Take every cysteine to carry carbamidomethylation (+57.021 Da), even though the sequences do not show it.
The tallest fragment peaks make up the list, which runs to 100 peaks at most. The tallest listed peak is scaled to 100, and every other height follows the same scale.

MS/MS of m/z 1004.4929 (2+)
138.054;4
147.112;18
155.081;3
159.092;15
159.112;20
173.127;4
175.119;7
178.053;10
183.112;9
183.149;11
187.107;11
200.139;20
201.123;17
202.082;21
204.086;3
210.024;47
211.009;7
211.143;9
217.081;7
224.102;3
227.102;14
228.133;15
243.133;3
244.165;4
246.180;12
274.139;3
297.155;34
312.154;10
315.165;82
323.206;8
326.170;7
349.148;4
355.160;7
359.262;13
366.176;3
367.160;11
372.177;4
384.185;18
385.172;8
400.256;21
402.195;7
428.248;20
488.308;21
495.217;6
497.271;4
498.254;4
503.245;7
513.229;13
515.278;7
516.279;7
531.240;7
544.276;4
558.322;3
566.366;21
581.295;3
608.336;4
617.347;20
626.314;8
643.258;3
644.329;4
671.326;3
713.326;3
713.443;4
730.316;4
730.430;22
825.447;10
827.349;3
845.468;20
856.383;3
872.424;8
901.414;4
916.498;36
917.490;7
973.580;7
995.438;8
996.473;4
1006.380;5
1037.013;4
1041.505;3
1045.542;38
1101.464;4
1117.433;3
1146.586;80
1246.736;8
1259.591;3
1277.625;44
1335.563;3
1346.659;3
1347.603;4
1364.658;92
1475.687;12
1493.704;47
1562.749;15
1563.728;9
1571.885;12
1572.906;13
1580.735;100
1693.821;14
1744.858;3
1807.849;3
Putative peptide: ISNLSESMTEADLEELVK (prob. 0.99)
Mods: none
Molecular formula: C84H142N20O34S
Calculated monoisotopic mass: 2006.9718 Da
Error: -0.3 ppm
Share of listed intensity explained: 65%
Backbone bonds with an ion: 16 of 17
Protein match: Eukaryotic translation initiation factor 3 subunit G-1 (eIF3g1, Q9W4X7)
Taxon: Drosophila melanogaster
Measured neutral mass: 2006.971 Da
Interpreted peaks:
ion	m/z
y1	147.112
a2	173.127
b2-18	183.112
int. NL-28	200.139
b2	201.123
int. SN	202.082
int. SE	217.081
int. NL	228.133
int. LE	243.133
y2	246.180
b3-18	297.155
b3	315.165
y3	359.262
int. LEE	372.177
a4	400.256
int. SNLS	402.195
b4	428.248
y4	488.308
b5-18	497.271
b5-17	498.254
b5	515.278
y5	617.347
b6-18	626.314
b6	644.329
y6	730.430
y7	845.468
y8	916.498
y9	1045.542
y10	1146.586
y11	1277.625
y12-18	1346.659
y12	1364.658
y13-18	1475.687
y13	1493.704
y14	1580.735
y15	1693.821
y16	1807.849

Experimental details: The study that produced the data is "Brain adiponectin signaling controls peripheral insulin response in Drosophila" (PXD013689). The sample was prepared from Drosophila melanogaster. Experimental condition: material: whole larvae lysate; extract: anti-Myc immunoprecipitation. Cleavage enzyme: trypsin. Which instrument? Q Exactive.